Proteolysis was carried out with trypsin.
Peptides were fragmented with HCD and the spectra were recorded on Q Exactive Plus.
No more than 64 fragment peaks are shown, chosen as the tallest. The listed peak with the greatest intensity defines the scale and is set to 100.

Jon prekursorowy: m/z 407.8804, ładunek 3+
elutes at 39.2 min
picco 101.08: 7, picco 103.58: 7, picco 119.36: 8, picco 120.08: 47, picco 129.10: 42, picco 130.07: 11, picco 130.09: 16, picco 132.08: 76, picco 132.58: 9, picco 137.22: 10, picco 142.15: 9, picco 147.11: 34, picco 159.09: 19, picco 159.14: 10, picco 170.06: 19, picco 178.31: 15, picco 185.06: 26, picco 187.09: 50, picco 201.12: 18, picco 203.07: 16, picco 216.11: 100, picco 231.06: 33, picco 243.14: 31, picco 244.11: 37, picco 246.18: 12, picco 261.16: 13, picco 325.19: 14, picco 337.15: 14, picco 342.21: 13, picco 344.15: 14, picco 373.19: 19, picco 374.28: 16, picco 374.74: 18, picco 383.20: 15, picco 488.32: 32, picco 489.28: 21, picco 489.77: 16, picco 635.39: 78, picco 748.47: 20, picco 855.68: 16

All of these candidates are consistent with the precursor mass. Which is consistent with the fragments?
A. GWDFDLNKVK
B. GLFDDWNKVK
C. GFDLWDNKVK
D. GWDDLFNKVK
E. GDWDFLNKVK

Answer: D (GWDDLFNKVK). Matching b and y ions: 6 for A, 4 for B, 4 for C, 9 for D and 6 for E.

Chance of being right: 99%
Peak labels:
120.08: imm F
129.10: y1-H2O
130.09: y1-NH3
147.11: y1
159.09: imm W
203.07: int DD-CO
216.11: a2
231.06: int DD
243.14: int NK
244.11: b2
246.18: y2
261.16: int LF
342.21: int NKV
344.15: int DDL
374.28: y3
374.74: y6++
488.32: y4
489.28: int FNKV
489.77: y8++
635.39: y5
748.47: y6